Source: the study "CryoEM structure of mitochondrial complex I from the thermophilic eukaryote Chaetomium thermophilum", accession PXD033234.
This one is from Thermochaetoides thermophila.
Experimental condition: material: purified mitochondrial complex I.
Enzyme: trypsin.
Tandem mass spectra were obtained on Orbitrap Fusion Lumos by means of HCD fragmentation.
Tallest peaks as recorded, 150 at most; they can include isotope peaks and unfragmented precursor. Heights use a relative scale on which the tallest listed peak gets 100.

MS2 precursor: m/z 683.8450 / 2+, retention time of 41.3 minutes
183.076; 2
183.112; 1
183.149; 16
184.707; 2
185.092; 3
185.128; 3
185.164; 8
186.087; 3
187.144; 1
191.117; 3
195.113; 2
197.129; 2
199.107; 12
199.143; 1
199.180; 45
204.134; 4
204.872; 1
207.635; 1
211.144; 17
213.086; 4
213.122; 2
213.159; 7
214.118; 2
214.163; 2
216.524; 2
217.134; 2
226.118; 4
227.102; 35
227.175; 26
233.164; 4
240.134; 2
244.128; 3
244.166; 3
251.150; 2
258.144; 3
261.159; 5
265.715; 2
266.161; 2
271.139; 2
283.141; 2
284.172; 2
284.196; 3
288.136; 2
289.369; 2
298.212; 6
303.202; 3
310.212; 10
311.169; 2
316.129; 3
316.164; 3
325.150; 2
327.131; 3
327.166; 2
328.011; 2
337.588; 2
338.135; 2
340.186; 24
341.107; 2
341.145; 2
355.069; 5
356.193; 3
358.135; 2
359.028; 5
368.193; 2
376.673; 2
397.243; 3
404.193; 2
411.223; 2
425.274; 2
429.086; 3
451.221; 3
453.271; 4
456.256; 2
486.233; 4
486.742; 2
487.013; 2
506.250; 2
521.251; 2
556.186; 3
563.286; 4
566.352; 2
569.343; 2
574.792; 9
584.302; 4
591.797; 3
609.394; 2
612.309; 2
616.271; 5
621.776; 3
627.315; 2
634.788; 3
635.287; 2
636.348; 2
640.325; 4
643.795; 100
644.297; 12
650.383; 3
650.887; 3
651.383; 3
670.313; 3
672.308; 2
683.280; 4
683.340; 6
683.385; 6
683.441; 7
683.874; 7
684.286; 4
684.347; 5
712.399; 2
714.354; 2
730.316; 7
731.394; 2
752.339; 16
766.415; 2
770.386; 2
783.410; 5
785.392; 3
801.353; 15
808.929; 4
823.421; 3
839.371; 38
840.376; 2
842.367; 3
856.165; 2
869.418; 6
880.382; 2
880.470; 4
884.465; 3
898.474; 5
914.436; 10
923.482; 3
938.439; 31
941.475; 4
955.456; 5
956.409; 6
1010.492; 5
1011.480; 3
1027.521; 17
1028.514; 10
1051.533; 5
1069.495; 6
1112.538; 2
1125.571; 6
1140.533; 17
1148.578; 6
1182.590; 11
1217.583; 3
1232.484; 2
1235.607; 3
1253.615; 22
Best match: FAPLVSPAYMDR
Conf.: 0.99
Elemental formula: C63H95N15O17S
Theoretical neutral mass: 1365.6751 Da
Backbone bonds with an ion: 6 of 11
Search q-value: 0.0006
Protein's organism: Chaetomium thermophilum
Observed mass: 1365.675 Da
Residues the ladder does not order: F1-A2, A8-R12
Matched peaks:
m/z 839.371: y7
m/z 938.439: y8
m/z 752.339: y6
m/z 574.792: y10++
m/z 1148.578: y10
m/z 1051.533: y9
m/z 191.117: a2
m/z 316.164: b3
m/z 712.399: b7
m/z 840.376: y7 13C
m/z 376.673: y6++